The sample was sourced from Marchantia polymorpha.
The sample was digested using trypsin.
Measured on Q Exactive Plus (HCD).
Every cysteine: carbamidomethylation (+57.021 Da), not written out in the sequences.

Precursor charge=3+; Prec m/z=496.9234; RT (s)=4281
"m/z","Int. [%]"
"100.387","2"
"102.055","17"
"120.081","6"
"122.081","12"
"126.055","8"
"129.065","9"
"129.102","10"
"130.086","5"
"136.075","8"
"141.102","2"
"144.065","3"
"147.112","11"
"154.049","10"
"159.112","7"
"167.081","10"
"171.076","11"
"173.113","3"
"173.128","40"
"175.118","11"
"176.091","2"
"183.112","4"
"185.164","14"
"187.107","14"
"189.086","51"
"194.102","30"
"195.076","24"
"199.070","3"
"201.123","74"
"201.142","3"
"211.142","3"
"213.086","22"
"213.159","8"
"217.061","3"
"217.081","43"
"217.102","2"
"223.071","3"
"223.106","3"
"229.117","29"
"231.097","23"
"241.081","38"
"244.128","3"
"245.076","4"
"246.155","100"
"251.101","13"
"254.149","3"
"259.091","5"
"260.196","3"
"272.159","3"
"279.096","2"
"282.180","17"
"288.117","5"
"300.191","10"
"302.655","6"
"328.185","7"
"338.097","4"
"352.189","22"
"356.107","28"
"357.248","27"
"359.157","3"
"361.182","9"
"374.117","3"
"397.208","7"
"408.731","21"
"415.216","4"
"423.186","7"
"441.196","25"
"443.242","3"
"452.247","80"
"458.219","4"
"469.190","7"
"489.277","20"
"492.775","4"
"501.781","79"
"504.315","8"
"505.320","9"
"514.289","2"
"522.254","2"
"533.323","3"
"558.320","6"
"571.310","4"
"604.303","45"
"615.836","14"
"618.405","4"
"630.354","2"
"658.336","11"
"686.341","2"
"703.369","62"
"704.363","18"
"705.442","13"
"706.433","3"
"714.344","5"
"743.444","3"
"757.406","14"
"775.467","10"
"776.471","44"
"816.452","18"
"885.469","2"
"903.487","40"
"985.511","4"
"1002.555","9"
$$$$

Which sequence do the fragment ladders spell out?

The precursor sits at m/z 496.9234 with charge 3+, so the neutral mass is 1487.748 Da.

Start at 19.018 (water plus a proton) and follow the y series from the C-terminus:
y1 175.118: +156.100 = R
y2 246.155: +71.037 = A
y3 361.182: +115.027 = D
y4 489.277: +128.095 = K
y5 604.303: +115.026 = D
y6 703.369: +99.066 = V
y7 816.452: +113.083 = L/I
y8 903.487: +87.035 = S
y9 1002.555: +99.068 = V
MH+ exceeds the last y ion by 486.20, corresponding to an unread stretch

b ladder, read from the N-terminal end, beginning with a proton (1.007):
b2 259.091: +258.084 = maybe E + E
b3 374.117: +115.026 = D

The complement of y 1002.555 lies 113.09 from b 374.117: L/I

What the steps support is {258.084}DLVSLVDKDAR; they leave the rest open. Any L could be I.

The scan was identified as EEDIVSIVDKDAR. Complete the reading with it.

Gap 258.084 -> EE (258.085)
Its calculated mass is 1487.747 Da, and the precursor gives 1487.748.

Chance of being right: 0.99
Explained peaks:
175.118  y1
246.155  y2
361.182  y3
489.277  y4
604.303  y5
302.655  y5^2+
703.369  y6
352.189  y6^2+
816.452  y7
408.731  y7^2+
903.487  y8
452.247  y8^2+
1002.555  y9
501.781  y9^2+
558.320  y10^2+
615.836  y11^2+
259.091  b2
374.117  b3
686.341  y6-17
443.242  y8-18^2+
492.775  y9-18^2+
241.081  b2-18
356.107  b3-18
469.190  b4-18
102.055  a1
231.097  a2
159.112  internal-VS-28
173.128  internal-SI-28
183.112  internal-SI-18
185.164  internal-IV-28
187.107  internal-VS
201.123  internal-SI
213.159  internal-IV
229.117  internal-DI
244.128  internal-DK
245.076  internal-ED
282.180  internal-IVS-18
300.191  internal-IVS
328.185  internal-DIV
359.157  internal-DKD
415.216  internal-DIVS
458.219  internal-VDKD
Apparently also in the isolation window: SEASIFPLK (2+, m/z 496.28): y1 147.112, b2 217.081, y2 260.196, b3 288.117, y3 357.248, y4 504.315, y7 775.467